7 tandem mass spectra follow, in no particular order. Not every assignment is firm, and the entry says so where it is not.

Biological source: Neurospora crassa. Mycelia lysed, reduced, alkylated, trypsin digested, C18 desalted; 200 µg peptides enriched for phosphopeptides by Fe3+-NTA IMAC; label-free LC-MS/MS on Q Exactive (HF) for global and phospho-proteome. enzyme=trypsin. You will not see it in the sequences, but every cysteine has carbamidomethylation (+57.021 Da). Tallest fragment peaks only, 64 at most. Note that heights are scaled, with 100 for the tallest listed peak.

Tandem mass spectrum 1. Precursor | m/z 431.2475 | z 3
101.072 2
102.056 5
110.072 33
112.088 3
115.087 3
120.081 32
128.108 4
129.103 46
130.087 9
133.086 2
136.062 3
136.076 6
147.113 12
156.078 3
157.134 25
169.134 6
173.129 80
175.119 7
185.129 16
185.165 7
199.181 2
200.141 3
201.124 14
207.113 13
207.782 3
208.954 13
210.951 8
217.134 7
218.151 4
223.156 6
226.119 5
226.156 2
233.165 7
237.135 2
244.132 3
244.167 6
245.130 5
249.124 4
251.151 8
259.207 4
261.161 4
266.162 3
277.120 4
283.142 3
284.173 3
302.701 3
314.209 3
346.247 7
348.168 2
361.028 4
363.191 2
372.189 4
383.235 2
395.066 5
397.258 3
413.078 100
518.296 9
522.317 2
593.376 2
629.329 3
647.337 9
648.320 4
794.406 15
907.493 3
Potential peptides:
1) SLLAIFEGDKAK (0.99)
Modified residues: none; Calculated mass: 1290.7184 Da; Intensity explained: 41%; Backbone bonds with an ion: 9 of 11; Protein match: Adenylate kinase (adk-1, Q9HE76); Order not shown by the fragments: S1-L2, G8-D9
Peak labels:
101.072 2 ?
102.056 5 E immonium
110.072 33 ?
112.088 3 ?
115.087 3 ?
120.081 32 F immonium
128.108 4 ?
129.103 46 y1-H2O
130.087 9 y1-NH3
133.086 2 ?
136.062 3 ?
136.076 6 ?
147.113 12 y1
156.078 3 ?
157.134 25 ?
169.134 6 ?
173.129 80 a2
175.119 7 ?
185.129 16 ?
185.165 7 ?
199.181 2 ?
200.141 3 y2-H2O
201.124 14 b2
207.113 13 ?
207.782 3 ?
208.954 13 ?
210.951 8 ?
217.134 7 ?
218.151 4 y2
223.156 6 ?
226.119 5 ?
226.156 2 ?
233.165 7 ?
237.135 2 ?
244.132 3 ?
244.167 6 ?
245.130 5 ?
249.124 4 ?
251.151 8 ?
259.207 4 ?
261.161 4 ?
266.162 3 ?
277.120 4 ?
283.142 3 ?
284.173 3 ?
302.701 3 ?
314.209 3 b3
346.247 7 y3
348.168 2 ?
361.028 4 ?
363.191 2 ?
372.189 4 int GDKA
383.235 2 ?
395.066 5 ?
397.258 3 ?
413.078 100 ?
518.296 9 y5
522.317 2 ?
593.376 2 ?
629.329 3 y6-H2O
647.337 9 y6
648.320 4 ?
794.406 15 y7
907.493 3 y8

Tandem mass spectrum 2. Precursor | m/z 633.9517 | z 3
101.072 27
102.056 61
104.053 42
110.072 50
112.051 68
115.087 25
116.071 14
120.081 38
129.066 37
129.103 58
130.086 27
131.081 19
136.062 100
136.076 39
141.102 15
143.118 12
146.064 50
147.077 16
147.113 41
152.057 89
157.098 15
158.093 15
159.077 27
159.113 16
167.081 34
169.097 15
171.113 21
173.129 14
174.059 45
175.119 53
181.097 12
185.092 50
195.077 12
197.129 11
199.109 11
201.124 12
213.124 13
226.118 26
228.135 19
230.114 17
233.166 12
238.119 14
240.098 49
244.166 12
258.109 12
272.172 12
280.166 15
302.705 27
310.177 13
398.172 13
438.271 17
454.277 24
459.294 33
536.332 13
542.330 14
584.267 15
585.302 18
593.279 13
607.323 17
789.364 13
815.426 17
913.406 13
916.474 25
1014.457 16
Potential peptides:
1) (ac)-MEQGTPSITGSET(ph)PSKK (0.85)
Modified residues: acetylation on the N-terminus and phosphorylation on T13; Calculated mass: 1898.8333 Da; Intensity explained: 29%; Backbone bonds with an ion: 5 of 16; Protein match: Short chain dehydrogenase/reductase (NCU00148, Q7RXR0); Order not shown by the fragments: E2-I8, G10-T13, P14-K16
Peak labels:
101.072 27 Q immonium
102.056 61 E immonium
104.053 42 M immonium
110.072 50 ?
112.051 68 ?
115.087 25 ?
116.071 14 ?
120.081 38 ?
129.066 37 ?
129.103 58 y1-H2O
130.086 27 y1-NH3
131.081 19 ?
136.062 100 ?
136.076 39 ?
141.102 15 ?
143.118 12 ?
146.064 50 a1
147.077 16 ?
147.113 41 y1
152.057 89 ?
157.098 15 ?
158.093 15 ?
159.077 27 ?
159.113 16 ?
167.081 34 ?
169.097 15 ?
171.113 21 ?
173.129 14 ?
174.059 45 b1
175.119 53 ?
181.097 12 ?
185.092 50 ?
195.077 12 ?
197.129 11 ?
199.109 11 ?
201.124 12 ?
213.124 13 ?
226.118 26 ?
228.135 19 ?
230.114 17 ?
233.166 12 ?
238.119 14 ?
240.098 49 ?
244.166 12 ?
258.109 12 ?
272.172 12 ?
280.166 15 ?
302.705 27 ?
310.177 13 ?
398.172 13 ?
438.271 17 ?
454.277 24 ?
459.294 33 y4
536.332 13 ?
542.330 14 y5-H3PO4
584.267 15 ?
585.302 18 ?
593.279 13 ?
607.323 17 y12-H3PO4++
789.364 13 ?
815.426 17 y8-H3PO4
913.406 13 y8
916.474 25 y9-H3PO4
1014.457 16 y9

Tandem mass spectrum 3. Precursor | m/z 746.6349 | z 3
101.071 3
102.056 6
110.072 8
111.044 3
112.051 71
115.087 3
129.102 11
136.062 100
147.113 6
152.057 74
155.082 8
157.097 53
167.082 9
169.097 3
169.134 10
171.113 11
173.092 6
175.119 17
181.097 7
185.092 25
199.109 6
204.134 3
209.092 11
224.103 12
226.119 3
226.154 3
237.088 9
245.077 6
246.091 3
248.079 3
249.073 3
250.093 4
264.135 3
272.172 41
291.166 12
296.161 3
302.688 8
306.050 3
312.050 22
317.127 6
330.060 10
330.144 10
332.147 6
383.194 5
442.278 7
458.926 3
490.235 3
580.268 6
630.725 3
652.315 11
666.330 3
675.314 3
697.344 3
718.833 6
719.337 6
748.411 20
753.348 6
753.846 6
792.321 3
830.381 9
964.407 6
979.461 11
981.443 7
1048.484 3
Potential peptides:
1) SPPTPGS(ph)PYQS(ph)PTEHNEPR (0.75)
2) SPPT(ph)PGSPYQS(ph)PTEHNEPR (0.10)
Too few site-determining ions to place the modification firmly.
Protein match: Glucan synthesis regulatory protein (cot-2, P38678)
Peak labels (best match):
101.071 3 Q immonium
102.056 6 E immonium
110.072 8 H immonium
111.044 3 ?
112.051 71 ?
115.087 3 ?
129.102 11 ?
136.062 100 ?
147.113 6 ?
152.057 74 ?
155.082 8 ?
157.097 53 a2
167.082 9 b2-H2O
169.097 3 ?
169.134 10 ?
171.113 11 ?
173.092 6 ?
175.119 17 y1
181.097 7 ?
185.092 25 b2
199.109 6 ?
204.134 3 ?
209.092 11 ?
224.103 12 ?
226.119 3 ?
226.154 3 ?
237.088 9 ?
245.077 6 ?
246.091 3 ?
248.079 3 ?
249.073 3 ?
250.093 4 ?
264.135 3 b3-H2O
272.172 41 y2
291.166 12 ?
296.161 3 int PPT
302.688 8 ?
306.050 3 ?
312.050 22 ?
317.127 6 ?
330.060 10 ?
330.144 10 ?
332.147 6 ?
383.194 5 b4
442.278 7 ?
458.926 3 ?
490.235 3 y8++
580.268 6 ?
630.725 3 ?
652.315 11 y5
666.330 3 ?
675.314 3 ?
697.344 3 ?
718.833 6 y12-H3PO4++
719.337 6 y12-H3PO4++ 13C
748.411 20 ?
753.348 6 ?
753.846 6 ?
792.321 3 ?
830.381 9 ?
964.407 6 ?
979.461 11 y8
981.443 7 ?
1048.484 3 y9-H3PO4

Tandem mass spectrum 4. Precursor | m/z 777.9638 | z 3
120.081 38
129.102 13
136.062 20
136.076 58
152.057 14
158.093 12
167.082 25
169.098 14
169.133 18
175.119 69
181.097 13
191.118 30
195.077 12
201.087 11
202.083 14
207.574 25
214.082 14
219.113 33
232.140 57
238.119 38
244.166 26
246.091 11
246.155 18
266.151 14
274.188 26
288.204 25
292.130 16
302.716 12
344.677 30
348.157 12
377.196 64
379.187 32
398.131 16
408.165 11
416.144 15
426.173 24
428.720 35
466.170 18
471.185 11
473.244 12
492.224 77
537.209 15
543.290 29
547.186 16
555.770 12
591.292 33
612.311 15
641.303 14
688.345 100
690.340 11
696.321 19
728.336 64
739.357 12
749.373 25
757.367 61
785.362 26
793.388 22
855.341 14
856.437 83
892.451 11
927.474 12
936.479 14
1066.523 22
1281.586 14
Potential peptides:
1) GSSSNMYQGGGGS(ph)GAVS(ph)PVDMAR (0.75)
Peak labels:
120.081 38 ?
129.102 13 ?
136.062 20 ?
136.076 58 Y immonium
152.057 14 ?
158.093 12 y1-NH3
167.082 25 ?
169.098 14 ?
169.133 18 ?
175.119 69 y1
181.097 13 ?
191.118 30 ?
195.077 12 ?
201.087 11 ?
202.083 14 int SN
207.574 25 ?
214.082 14 b3-H2O
219.113 33 ?
232.140 57 ?
238.119 38 ?
244.166 26 ?
246.091 11 int NM
246.155 18 y2
266.151 14 ?
274.188 26 ?
288.204 25 ?
292.130 16 int YQ
302.716 12 ?
344.677 30 y6++
348.157 12 ?
377.196 64 y3
379.187 32 y7-H3PO4++
398.131 16 ?
408.165 11 ?
416.144 15 b5-NH3
426.173 24 ?
428.720 35 y8-H3PO4++
466.170 18 ?
471.185 11 ?
473.244 12 ?
492.224 77 y4
537.209 15 int NMYQ
543.290 29 ?
547.186 16 b6-NH3
555.770 12 ?
591.292 33 y5
612.311 15 ?
641.303 14 ?
688.345 100 y6
690.340 11 ?
696.321 19 ?
728.336 64 ?
739.357 12 ?
749.373 25 ?
757.367 61 y7-H3PO4
785.362 26 ?
793.388 22 ?
855.341 14 ?
856.437 83 y8-H3PO4
892.451 11 ?
927.474 12 y9-H3PO4
936.479 14 ?
1066.523 22 ?
1281.586 14 ?

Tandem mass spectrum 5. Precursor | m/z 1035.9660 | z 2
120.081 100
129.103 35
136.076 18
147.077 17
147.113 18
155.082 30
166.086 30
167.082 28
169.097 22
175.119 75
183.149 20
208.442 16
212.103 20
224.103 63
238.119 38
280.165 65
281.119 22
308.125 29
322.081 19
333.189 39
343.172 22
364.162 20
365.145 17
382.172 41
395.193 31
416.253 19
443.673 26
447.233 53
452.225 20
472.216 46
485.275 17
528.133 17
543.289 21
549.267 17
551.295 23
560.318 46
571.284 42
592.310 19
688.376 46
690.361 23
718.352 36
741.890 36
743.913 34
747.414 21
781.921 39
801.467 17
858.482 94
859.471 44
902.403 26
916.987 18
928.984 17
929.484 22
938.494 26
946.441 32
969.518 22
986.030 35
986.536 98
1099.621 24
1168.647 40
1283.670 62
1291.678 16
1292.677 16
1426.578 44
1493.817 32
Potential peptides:
1) TGPGS(ph)PLDS(ph)IQGLQLNGTR (0.90)
2) T(ph)GPGSPLDS(ph)IQGLQLNGTR (0.10)
Too few site-determining ions to place the modification firmly.
Modified residues: phosphorylation on S5 and phosphorylation on S9; Calculated mass: 2069.9184 Da; Intensity explained: 39%; Backbone bonds with an ion: 9 of 18; Protein match: Glycogen [starch] synthase (gsy-1, O93869); Order not shown by the fragments: T1-S9, G17-T18
Peak labels (best match):
120.081 100 ?
129.103 35 ?
136.076 18 ?
147.077 17 ?
147.113 18 ?
155.082 30 ?
166.086 30 ?
167.082 28 ?
169.097 22 ?
175.119 75 y1
183.149 20 ?
208.442 16 ?
212.103 20 int GPG
224.103 63 ?
238.119 38 b3-H2O
280.165 65 ?
281.119 22 ?
308.125 29 ?
322.081 19 int PGS(ph)
333.189 39 y3
343.172 22 ?
364.162 20 ?
365.145 17 ?
382.172 41 b5-H3PO4
395.193 31 ?
416.253 19 ?
443.673 26 ?
447.233 53 y4
452.225 20 ?
472.216 46 ?
485.275 17 ?
528.133 17 ?
543.289 21 y5-NH3
549.267 17 ?
551.295 23 ?
560.318 46 y5
571.284 42 ?
592.310 19 b7-H3PO4
688.376 46 y6
690.361 23 ?
718.352 36 ?
741.890 36 ?
743.913 34 ?
747.414 21 y14-H3PO4++
781.921 39 ?
801.467 17 y7
858.482 94 y8
859.471 44 ?
902.403 26 ?
916.987 18 ?
928.984 17 ?
929.484 22 ?
938.494 26 ?
946.441 32 ?
969.518 22 y9-NH3
986.030 35 ?
986.536 98 y9
1099.621 24 y10
1168.647 40 y11-H3PO4
1283.670 62 y12-H3PO4
1291.678 16 ?
1292.677 16 ?
1426.578 44 ?
1493.817 32 y14-H3PO4

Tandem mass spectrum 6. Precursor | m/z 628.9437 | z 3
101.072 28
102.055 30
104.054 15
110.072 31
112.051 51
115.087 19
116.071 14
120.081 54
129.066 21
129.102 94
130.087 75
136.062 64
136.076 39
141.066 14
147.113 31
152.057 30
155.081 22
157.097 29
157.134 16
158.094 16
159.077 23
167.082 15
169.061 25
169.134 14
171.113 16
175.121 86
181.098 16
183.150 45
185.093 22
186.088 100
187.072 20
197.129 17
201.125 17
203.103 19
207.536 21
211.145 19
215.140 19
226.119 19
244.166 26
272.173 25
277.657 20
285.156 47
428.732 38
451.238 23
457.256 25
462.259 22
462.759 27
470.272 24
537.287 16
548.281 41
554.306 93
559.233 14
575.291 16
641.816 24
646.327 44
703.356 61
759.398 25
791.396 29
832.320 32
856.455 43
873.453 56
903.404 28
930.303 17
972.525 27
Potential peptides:
1) S(ph)MRDSSEGVPLEQNAGK (0.45)
2) SMRDS(ph)SEGVPLEQNAGK (0.25)
3) SMRDSS(ph)EGVPLEQNAGK (0.15)
Too few site-determining ions to place the modification firmly.
Protein match: Spa2-like protein (spa2, V5IQM7)
Peak labels (best match):
101.072 28 Q immonium
102.055 30 E immonium
104.054 15 M immonium
110.072 31 ?
112.051 51 ?
115.087 19 ?
116.071 14 ?
120.081 54 ?
129.066 21 ?
129.102 94 y1-H2O
130.087 75 y1-NH3
136.062 64 ?
136.076 39 ?
141.066 14 ?
147.113 31 y1
152.057 30 ?
155.081 22 ?
157.097 29 ?
157.134 16 ?
158.094 16 ?
159.077 23 ?
167.082 15 ?
169.061 25 ?
169.134 14 ?
171.113 16 ?
175.121 86 ?
181.098 16 ?
183.150 45 ?
185.093 22 ?
186.088 100 ?
187.072 20 ?
197.129 17 ?
201.125 17 ?
203.103 19 ?
207.536 21 ?
211.145 19 ?
215.140 19 ?
226.119 19 ?
244.166 26 ?
272.173 25 ?
277.657 20 ?
285.156 47 ?
428.732 38 y8++
451.238 23 ?
457.256 25 ?
462.259 22 ?
462.759 27 ?
470.272 24 ?
537.287 16 ?
548.281 41 ?
554.306 93 ?
559.233 14 b5-H3PO4
575.291 16 ?
641.816 24 ?
646.327 44 ?
703.356 61 ?
759.398 25 y7
791.396 29 ?
832.320 32 b8-H3PO4
856.455 43 y8
873.453 56 ?
903.404 28 ?
930.303 17 b8
972.525 27 ?

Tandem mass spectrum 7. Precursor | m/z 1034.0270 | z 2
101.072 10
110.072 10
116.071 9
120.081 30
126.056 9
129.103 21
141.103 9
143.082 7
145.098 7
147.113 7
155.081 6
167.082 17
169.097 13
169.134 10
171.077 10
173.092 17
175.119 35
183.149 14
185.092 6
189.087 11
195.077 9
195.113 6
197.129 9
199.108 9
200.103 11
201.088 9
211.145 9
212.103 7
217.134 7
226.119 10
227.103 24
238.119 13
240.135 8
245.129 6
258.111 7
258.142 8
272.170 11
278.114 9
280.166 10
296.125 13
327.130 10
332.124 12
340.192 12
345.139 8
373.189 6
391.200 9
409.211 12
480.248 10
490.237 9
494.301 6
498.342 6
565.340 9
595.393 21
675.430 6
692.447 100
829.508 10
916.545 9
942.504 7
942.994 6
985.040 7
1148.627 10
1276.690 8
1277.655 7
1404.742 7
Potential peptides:
1) IS(ph)PTLAQQTMSHPPPLLR (0.65)
2) ISPT(ph)LAQQTMSHPPPLLR (0.30)
Too few site-determining ions to place the modification firmly.
Protein match: WD repeat protein (NCU06039, Q7S4E6)
Peak labels (best match):
101.072 10 Q immonium
110.072 10 H immonium
116.071 9 ?
120.081 30 ?
126.056 9 ?
129.103 21 ?
141.103 9 ?
143.082 7 ?
145.098 7 ?
147.113 7 ?
155.081 6 ?
167.082 17 ?
169.097 13 ?
169.134 10 ?
171.077 10 ?
173.092 17 ?
175.119 35 y1
183.149 14 ?
185.092 6 ?
189.087 11 ?
195.077 9 ?
195.113 6 ?
197.129 9 ?
199.108 9 ?
200.103 11 ?
201.088 9 ?
211.145 9 ?
212.103 7 ?
217.134 7 ?
226.119 10 ?
227.103 24 ?
238.119 13 ?
240.135 8 ?
245.129 6 ?
258.111 7 ?
258.142 8 ?
272.170 11 ?
278.114 9 ?
280.166 10 b3-H3PO4
296.125 13 ?
327.130 10 ?
332.124 12 ?
340.192 12 ?
345.139 8 ?
373.189 6 ?
391.200 9 ?
409.211 12 ?
480.248 10 ?
490.237 9 ?
494.301 6 b5-H3PO4
498.342 6 y4
565.340 9 b6-H3PO4
595.393 21 y5
675.430 6 y6-NH3
692.447 100 y6
829.508 10 y7
916.545 9 y8
942.504 7 ?
942.994 6 ?
985.040 7 parent-H3PO4++
1148.627 10 y10
1276.690 8 y11
1277.655 7 ?
1404.742 7 y12